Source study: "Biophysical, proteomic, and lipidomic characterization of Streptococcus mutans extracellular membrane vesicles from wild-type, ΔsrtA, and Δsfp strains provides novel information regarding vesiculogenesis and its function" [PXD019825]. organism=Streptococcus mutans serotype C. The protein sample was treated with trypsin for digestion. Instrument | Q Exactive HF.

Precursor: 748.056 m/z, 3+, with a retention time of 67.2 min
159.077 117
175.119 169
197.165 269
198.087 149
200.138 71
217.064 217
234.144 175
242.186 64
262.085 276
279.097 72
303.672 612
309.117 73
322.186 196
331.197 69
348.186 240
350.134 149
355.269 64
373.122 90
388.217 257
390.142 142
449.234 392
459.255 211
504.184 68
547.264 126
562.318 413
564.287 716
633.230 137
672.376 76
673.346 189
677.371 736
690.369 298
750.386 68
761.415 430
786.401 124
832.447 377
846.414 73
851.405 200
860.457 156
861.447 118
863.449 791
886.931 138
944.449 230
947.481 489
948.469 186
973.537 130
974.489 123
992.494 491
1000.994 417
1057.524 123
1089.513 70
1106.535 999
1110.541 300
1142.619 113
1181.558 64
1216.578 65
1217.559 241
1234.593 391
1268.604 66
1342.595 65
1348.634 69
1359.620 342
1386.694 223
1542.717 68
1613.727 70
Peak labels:
234.144 → y2 +SK
331.197 → y3 +P
388.217 → y4 +G
459.255 → y5 +A
1142.619 → y11
1386.694 → y13 +DE
750.386 → y14 2+ +I
851.405 → y16 2+ +SD
886.931 → y17 2+ +A
944.449 → y18 2+ +D
1000.994 → y19 2+ +I
1057.524 → y20 2+ +I
242.186 → b2 +KI
355.269 → b3 +I
947.481 → b18-H2O 2+
Call: KIIDASDIDEAEDRVIAGPSK
Estimated confidence: 99%
PTMs: none | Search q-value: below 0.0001 | Source protein: ATP-dependent zinc metalloprotease FtsH (ftsH, A0AAX1K1F0) | Protein positions: 412-432 | Species: Streptococcus mutans
Likely co-fragmented peptide: M[Oxidation]NQNEWLNQFR/2 at m/z 748.34, with y1 175.119, b2 262.085, y2 322.186, b3 390.142, b4 504.184, y4 564.287, b5 633.230, y5 677.371, y6 863.449, y7 992.494, y8 1106.535, y9 1234.593, y10 1348.634